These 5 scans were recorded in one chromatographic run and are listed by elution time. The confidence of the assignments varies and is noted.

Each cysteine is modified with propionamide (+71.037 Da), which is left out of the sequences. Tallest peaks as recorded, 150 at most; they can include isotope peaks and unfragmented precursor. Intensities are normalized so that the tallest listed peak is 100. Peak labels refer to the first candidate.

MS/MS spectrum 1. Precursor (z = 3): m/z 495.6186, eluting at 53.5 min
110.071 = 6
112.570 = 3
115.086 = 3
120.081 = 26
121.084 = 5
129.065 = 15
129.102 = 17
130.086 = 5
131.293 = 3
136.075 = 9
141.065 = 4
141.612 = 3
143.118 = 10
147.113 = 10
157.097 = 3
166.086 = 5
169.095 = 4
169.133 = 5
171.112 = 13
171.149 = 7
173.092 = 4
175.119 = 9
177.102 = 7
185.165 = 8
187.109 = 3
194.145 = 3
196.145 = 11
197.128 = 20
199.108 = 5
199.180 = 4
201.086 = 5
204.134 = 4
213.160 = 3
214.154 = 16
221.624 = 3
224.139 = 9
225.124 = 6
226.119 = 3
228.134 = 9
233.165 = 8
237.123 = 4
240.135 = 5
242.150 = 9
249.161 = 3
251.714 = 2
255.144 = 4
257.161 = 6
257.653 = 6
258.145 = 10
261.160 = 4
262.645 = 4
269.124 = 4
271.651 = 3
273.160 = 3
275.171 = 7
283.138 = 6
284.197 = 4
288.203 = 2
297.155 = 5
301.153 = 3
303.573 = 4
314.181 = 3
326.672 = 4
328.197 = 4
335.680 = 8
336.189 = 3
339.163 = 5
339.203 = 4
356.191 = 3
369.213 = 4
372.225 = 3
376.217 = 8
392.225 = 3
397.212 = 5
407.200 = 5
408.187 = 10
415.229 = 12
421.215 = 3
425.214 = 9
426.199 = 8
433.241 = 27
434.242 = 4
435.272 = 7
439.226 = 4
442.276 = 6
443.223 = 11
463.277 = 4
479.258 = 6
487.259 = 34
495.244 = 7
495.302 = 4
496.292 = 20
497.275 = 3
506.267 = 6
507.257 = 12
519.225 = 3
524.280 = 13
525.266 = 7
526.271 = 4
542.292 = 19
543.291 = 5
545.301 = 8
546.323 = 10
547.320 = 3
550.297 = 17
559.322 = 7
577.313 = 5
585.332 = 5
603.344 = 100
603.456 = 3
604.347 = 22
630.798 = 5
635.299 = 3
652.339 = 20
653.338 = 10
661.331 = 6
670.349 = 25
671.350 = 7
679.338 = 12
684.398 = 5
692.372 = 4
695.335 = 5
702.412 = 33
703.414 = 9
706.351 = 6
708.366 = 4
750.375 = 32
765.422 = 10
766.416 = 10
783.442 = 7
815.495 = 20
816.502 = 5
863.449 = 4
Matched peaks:
mz,ion
129.102,y1-H2O
130.086,y1-NH3
143.118,internal LG-CO
147.113,y1
157.097,internal VG
171.112,internal LG
185.165,internal LV-CO
213.160,internal LV
214.154,a2
224.139,b2-H2O
225.124,b2-NH3
228.134,internal VQ
242.150,b2
257.161,y2-H2O
258.145,y2-NH3
275.171,y2
328.197,a4
339.163,b4-NH3
356.191,b4
376.217,y3
415.229,y4-H2O
425.214,b5-H2O
426.199,b5-NH3
433.241,y4
434.242,y4 M+1
443.223,b5
463.277,y9-H2O^2+
524.280,b6-H2O
525.266,b6-NH3
526.271,b6-NH3 M+1
542.292,b6
543.291,b6 M+1
546.323,y5
585.332,y6-H2O
603.344,y6
604.347,y6 M+1
652.339,b7-H2O
653.338,b7-H2O M+1
670.349,b7
671.350,b7 M+1
684.398,y7-H2O
702.412,y7
703.414,y7 M+1
765.422,b8-H2O
766.416,b8-NH3
783.442,b8
815.495,y8
816.502,y8 M+1
Peptide call: QLGGSVQLVGIGTQK [moderate]

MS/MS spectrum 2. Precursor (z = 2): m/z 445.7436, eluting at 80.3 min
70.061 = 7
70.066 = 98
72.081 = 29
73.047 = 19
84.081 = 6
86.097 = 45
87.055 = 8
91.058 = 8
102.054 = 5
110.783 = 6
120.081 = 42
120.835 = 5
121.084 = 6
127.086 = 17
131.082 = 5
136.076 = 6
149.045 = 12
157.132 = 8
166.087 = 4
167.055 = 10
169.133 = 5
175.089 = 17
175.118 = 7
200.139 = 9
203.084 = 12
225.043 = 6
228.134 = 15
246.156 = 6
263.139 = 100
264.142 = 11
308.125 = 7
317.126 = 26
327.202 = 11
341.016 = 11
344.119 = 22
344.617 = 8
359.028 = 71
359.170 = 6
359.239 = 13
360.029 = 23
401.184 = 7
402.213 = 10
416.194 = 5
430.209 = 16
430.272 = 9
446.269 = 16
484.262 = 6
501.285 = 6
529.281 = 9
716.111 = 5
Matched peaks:
mz,ion
70.066,Imm-P
72.081,Imm-V
86.097,Imm-L/I
87.055,Imm-N
120.081,Imm-F
121.084,Imm-F M+1
166.087,y1
175.089,a2
200.139,internal NI-CO
203.084,b2
228.134,internal NI
263.139,y2
264.142,y2 M+1
317.126,b3
327.202,internal NIV
430.209,b4
501.285,a5
529.281,b5
Peptide call: AMNIVVPF [very strong]
Chemical formula: C42H67N9O10S
Error: -0.6 ppm
Protein: Iron-sulfur clusters transporter ABCB7, mitochondrial (ABCB7, E1BPL3)

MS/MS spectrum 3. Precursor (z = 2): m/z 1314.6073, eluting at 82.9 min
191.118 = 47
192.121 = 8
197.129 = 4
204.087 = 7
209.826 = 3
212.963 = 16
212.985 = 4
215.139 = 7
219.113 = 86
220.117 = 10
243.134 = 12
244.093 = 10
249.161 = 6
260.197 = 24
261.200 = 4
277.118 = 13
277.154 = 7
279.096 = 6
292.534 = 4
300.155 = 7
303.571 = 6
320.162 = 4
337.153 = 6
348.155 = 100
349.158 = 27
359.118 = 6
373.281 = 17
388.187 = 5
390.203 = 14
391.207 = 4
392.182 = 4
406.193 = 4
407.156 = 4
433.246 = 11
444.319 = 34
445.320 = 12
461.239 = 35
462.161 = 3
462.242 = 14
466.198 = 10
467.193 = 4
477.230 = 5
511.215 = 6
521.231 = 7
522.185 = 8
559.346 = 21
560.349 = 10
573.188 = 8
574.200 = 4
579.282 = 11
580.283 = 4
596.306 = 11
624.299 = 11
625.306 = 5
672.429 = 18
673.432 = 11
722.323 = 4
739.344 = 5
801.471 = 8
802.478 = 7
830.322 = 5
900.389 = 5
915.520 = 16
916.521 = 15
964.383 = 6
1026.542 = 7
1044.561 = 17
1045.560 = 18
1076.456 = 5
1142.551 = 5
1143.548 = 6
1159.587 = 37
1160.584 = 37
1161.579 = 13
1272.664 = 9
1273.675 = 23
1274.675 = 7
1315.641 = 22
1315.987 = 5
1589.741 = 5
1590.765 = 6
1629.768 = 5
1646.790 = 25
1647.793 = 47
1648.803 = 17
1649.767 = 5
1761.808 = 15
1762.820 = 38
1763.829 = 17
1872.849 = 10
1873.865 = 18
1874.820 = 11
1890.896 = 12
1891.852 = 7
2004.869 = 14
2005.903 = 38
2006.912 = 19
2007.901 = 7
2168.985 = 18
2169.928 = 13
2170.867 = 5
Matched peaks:
mz,ion
191.118,a2
192.121,a2 M+1
215.139,internal EL-CO
219.113,b2
220.117,b2 M+1
243.134,internal EL
244.093,internal DQ
249.161,internal LY-CO
260.197,y2
261.200,y2 M+1
277.118,internal FE
277.154,internal LY
279.096,internal YD
300.155,internal LDA
320.162,a3
348.155,b3
349.158,b3 M+1
359.118,internal DQD
373.281,y3
390.203,internal FEL
391.207,internal FEL M+1
392.182,internal LYD
407.156,internal YDQ
433.246,a4
444.319,y4
445.320,y4 M+1
461.239,b4
462.242,b4 M+1
522.185,internal YDQD
559.346,y5
560.349,y5 M+1
596.306,a5
624.299,b5
625.306,b5 M+1
672.429,y6
673.432,y6 M+1
801.471,y7
802.478,y7 M+1
915.520,y8
916.521,y8 M+1
1026.542,y9-H2O
1044.561,y9
1045.560,y9 M+1
1142.551,y10-NH3
1143.548,y10-NH3 M+1
1159.587,y10
1160.584,y10 M+1
1161.579,y10 M+2
1272.664,y11
1629.768,y15-NH3
1646.790,y15
1647.793,y15 M+1
1648.803,y15 M+2
1761.808,y16
1872.849,y17-NH3
1873.865,y17-NH3 M+1
Peptide call: AFELYDQDGN[Ammonia-loss]GYIDENELDALLK [moderate]

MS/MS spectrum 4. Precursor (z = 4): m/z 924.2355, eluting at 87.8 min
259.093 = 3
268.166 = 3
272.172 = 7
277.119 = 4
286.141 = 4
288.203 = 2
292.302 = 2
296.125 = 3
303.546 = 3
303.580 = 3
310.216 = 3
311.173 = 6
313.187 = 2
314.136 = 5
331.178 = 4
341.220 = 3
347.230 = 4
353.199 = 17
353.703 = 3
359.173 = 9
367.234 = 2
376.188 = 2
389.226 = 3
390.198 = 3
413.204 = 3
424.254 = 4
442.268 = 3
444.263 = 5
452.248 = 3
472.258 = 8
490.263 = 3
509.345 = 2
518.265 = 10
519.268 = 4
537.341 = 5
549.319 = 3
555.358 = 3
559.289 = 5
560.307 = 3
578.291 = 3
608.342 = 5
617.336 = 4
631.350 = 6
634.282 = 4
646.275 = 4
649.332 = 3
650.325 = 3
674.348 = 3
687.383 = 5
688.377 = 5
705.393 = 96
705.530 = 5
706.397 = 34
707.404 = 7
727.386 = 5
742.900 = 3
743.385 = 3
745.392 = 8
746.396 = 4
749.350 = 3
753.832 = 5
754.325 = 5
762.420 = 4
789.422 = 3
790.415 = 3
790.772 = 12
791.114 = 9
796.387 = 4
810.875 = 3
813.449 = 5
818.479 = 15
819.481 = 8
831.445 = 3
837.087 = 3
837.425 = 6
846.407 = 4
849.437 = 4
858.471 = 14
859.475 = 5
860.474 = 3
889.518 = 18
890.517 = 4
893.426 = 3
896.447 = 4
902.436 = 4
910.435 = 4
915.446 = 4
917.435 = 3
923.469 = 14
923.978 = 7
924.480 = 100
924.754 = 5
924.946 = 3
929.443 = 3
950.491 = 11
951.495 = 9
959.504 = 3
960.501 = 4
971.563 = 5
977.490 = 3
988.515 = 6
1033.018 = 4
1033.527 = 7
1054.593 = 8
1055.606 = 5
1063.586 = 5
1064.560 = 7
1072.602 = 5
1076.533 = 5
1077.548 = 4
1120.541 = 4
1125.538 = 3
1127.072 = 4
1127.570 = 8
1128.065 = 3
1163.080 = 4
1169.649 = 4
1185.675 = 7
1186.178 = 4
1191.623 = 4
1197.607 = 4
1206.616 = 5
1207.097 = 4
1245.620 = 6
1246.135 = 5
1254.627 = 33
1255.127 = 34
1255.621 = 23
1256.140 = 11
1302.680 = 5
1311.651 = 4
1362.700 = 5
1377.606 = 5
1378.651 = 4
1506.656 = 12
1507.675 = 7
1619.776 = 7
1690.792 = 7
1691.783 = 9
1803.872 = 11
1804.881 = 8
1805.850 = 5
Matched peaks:
mz,ion
259.093,internal EE
268.166,internal LPG
277.119,internal FE
341.220,internal LGGI
347.230,y3
353.199,y7^2+
353.703,y7^2+ M+1
359.173,internal PGGF
376.188,internal VFE
389.226,b4
472.258,internal PGGFL
518.265,b5
519.268,b5 M+1
559.289,internal PGGFLS
608.342,y6
631.350,b6
687.383,y7-H2O
688.377,b7
705.393,y7
706.397,y7 M+1
707.404,y7 M+2
727.386,b8-H2O
745.392,b8
746.396,b8 M+1
818.479,y8
819.481,y8 M+1
858.471,b9
859.475,b9 M+1
860.474,b9 M+2
889.518,y9
890.517,y9 M+1
950.491,y17-H2O^2+
959.504,y17^2+
971.563,b10
1033.018,y18^2+
1033.527,y18^2+ M+1
1054.593,b11-H2O
1072.602,b11
1076.533,y19^2+
1127.072,y20^2+
1127.570,y20^2+ M+1
1128.065,y20^2+ M+2
1185.675,b12
1197.607,y22-NH3^2+
1245.620,y23-H2O^2+
1254.627,y23^2+
1255.127,y23^2+ M+1
1255.621,y23^2+ M+2
1302.680,y24-NH3^2+
Peptide call: AAVFELGGILTLPSATSFWDRAEEELALPGGFLSK at M+1 [very strong]
Chemical formula: C171H262N40O51
Protein: Epoxide hydrolase 2 (EPHX2, A0ABI0NXD2)

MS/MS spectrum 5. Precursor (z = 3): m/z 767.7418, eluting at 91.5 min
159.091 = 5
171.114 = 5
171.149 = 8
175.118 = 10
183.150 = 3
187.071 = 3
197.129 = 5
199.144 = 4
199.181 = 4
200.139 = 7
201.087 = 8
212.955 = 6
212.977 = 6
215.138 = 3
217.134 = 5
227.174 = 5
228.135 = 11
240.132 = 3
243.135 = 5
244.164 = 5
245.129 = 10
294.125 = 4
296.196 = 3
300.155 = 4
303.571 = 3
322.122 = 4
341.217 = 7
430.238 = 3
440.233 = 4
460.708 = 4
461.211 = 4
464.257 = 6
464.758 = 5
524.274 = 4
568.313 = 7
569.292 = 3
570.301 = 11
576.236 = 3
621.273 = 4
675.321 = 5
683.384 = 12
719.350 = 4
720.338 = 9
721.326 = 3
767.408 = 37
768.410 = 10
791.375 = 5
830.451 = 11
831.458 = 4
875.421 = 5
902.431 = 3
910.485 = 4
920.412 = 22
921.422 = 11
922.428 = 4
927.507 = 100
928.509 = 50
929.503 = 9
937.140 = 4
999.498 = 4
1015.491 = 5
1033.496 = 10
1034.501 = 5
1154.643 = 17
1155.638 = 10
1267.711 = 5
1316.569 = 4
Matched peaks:
mz,ion
171.114,internal VA
175.118,y1
187.071,internal GE
199.181,internal LL-CO
200.139,internal LN-CO
201.087,internal AE
215.138,internal EL-CO
217.134,internal PF-CO
227.174,internal LL
228.135,internal LN
243.135,internal EL
245.129,internal PF
294.125,a2
300.155,internal GEL
322.122,b2
341.217,internal LLN
464.257,y7^2+
464.758,y7^2+ M+1
570.301,y4
621.273,b5
683.384,y5
720.338,b6
767.408,precursor^3+
791.375,b7
830.451,y6
831.458,y6 M+1
910.485,y7-NH3
920.412,b8
921.422,b8 M+1
922.428,b8 M+2
927.507,y7
928.509,y7 M+1
1015.491,b9-H2O
1033.496,b9
1034.501,b9 M+1
1154.643,y9
1155.638,y9 M+1
1267.711,y10
Peptide call: FCGELVAELLNIPFIFTFR at M+1 [very strong]
Chemical formula: C111H166N24O27S
Protein: UDP-glucuronosyltransferase (MGC152010, A0A3Q1NB06)

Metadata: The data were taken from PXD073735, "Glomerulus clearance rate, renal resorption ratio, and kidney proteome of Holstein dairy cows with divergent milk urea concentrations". The sample analysed here came from Bos taurus. Conditions of this sample: strain: German Holstein; material: kidney cortex and medulla; medium: total mixed ration, 15% crude protein. enzyme=trypsin. For these measurements the instrument was Q Exactive HF.